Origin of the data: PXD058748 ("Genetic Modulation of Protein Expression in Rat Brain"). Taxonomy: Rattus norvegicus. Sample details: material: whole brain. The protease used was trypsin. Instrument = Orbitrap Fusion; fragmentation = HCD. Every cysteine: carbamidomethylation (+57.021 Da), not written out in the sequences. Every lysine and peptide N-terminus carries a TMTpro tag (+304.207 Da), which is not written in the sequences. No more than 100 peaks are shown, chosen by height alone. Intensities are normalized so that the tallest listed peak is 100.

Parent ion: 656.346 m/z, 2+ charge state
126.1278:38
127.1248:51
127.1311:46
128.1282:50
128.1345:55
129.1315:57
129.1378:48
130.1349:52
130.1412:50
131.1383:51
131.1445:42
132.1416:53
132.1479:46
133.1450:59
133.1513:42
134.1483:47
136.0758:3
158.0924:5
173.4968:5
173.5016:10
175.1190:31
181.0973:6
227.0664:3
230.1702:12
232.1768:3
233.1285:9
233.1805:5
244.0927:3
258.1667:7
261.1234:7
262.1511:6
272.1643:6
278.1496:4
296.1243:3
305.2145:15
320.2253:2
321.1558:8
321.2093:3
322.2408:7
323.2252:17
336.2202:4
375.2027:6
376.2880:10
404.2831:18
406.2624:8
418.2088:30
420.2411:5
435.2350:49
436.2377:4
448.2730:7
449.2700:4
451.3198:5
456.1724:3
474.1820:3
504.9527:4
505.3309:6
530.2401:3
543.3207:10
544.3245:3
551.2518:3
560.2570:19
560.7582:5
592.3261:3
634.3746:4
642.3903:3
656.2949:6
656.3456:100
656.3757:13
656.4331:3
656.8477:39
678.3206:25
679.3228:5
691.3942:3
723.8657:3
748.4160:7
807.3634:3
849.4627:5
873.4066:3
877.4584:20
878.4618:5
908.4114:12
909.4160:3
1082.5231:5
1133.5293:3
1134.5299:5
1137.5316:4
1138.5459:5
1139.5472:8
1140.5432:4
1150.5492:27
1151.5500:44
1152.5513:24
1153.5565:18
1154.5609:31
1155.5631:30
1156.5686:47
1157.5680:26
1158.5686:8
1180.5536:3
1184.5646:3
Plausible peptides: {"VTEGGEPYR": 0.99}
Matched intensity: 69%
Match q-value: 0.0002
Assigned peaks: 656.3456 p++, 133.1450 reporter, 129.1315 reporter, 128.1345 reporter, 132.1416 reporter, 130.1349 reporter, 131.1383 reporter, 127.1248 reporter, 130.1412 reporter, 128.1282 reporter, 435.2350 y3, 129.1378 reporter, 134.1483 reporter, 132.1479 reporter, 127.1311 reporter, 133.1513 reporter, 131.1445 reporter, 656.8477 p++ iso1, 126.1278 reporter, 175.1190 y1, 418.2088 y3-NH3, 678.3206 y6, 877.4584 b6, 404.2831 b1, 305.2145 whole tag, 908.4114 y8, 376.2880 a1, 321.1558 y2-NH3, 748.4160 b5, 505.3309 b2, 849.4627 a6, 679.3228 y6 iso1, 878.4618 b6 iso1, 158.0924 y1-NH3, 634.3746 b3, 436.2377 y3 iso1, 136.0758 imm(Y), 244.0927 internal-EGG, 807.3634 y7, 909.4160 y8 iso1, 691.3942 b4